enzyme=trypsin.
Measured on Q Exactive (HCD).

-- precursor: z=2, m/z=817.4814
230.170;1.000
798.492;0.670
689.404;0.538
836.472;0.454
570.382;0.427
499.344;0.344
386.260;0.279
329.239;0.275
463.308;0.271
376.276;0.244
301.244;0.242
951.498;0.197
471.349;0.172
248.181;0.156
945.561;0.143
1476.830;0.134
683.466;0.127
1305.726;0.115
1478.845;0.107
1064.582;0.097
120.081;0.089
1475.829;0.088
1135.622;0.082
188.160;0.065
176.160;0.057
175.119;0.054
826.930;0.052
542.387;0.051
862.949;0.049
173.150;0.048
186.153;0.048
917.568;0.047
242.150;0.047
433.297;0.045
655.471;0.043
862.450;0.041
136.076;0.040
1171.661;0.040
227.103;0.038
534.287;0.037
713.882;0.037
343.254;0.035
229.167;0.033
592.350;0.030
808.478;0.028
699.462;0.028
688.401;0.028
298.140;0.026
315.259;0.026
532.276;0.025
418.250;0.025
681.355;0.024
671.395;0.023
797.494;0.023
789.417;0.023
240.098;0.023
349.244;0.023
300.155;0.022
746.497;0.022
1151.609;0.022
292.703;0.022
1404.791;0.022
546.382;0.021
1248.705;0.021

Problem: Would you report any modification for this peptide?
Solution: Yes, the peptide has a TMT 6/10/11-plex tag on the N-terminus and a TMT 6/10/11-plex tag on K11.

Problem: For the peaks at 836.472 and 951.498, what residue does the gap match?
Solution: The residue mass of aspartate (D) is 115.027, which matches the gap of 115.026.

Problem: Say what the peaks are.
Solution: 376.276 (y1+ +K[TMT6plex]); 463.308 (y2+ +S); 592.350 (y3+ +E); 689.404 (y4+ +P); 836.472 (y5+ +F); 951.498 (y6+ +D); 1064.582 (y7+ +I); 1135.622 (y8+ +A); 1248.705 (y9+ +L); 1305.726 (y10+ +G); 329.239 (b1+ +[TMT6plex]-V); 386.260 (b2+ +G); 499.344 (b3+ +L); 570.382 (b4+ +A); 683.466 (b5+ +I); 798.492 (b6+ +D); 945.561 (b7+ +F); 1171.661 (b9+ +PE); 671.395 (y4-H2O+); 301.244 (a1+); 471.349 (a3+); 542.387 (a4+); 655.471 (a5+); 917.568 (a7+); 808.478 (precursor-H2O++); 227.103 (internal-PE); 242.150 (internal-GLA); 300.155 (internal-AID); 120.081 (imm F); 230.170 (intact tag)

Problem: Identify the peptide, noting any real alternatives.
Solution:
1. [TMT6plex]-VGLAIDFPESK[TMT6plex] (0.99)

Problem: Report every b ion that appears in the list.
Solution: b1, b2, b3, b4, b5, b6, b7 and b9.